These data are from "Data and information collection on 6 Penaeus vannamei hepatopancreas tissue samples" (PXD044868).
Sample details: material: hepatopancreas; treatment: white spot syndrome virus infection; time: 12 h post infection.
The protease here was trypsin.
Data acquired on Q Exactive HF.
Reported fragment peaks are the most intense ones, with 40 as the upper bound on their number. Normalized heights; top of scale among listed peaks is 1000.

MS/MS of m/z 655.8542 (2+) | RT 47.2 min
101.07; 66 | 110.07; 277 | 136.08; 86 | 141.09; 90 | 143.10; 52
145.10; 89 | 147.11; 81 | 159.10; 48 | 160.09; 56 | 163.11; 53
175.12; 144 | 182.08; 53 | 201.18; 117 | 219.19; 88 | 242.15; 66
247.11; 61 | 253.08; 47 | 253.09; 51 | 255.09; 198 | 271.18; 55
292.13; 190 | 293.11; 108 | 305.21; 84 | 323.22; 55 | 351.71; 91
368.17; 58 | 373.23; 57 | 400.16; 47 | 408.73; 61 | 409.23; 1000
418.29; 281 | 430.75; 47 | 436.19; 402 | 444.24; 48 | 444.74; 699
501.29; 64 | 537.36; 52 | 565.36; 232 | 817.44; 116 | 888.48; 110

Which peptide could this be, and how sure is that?
[iTRAQ8plex]-LFHDALQY, almost certain

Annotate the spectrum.
409.23 (b4++), 444.74 (b5++), 418.29 (b1+), 110.07 (imm H), 565.36 (b2+), 292.13 (y2-H2O+), 817.44 (b4+), 888.48 (b5+), 293.11 (y2-NH3+), 136.08 (imm Y), 101.07 (imm Q), 242.15 (int. LQ), 501.29 (b6++), 182.08 (y1+), 537.36 (a2+), 253.09 (int. HD), 400.16 (int. FHD)

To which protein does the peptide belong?
Alpha glucosidase (glu, Q9NFY8), residues 460 to 467 (other genes whose proteins hold it: 1).

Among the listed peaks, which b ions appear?
b1, b2, b4, b5 and b6.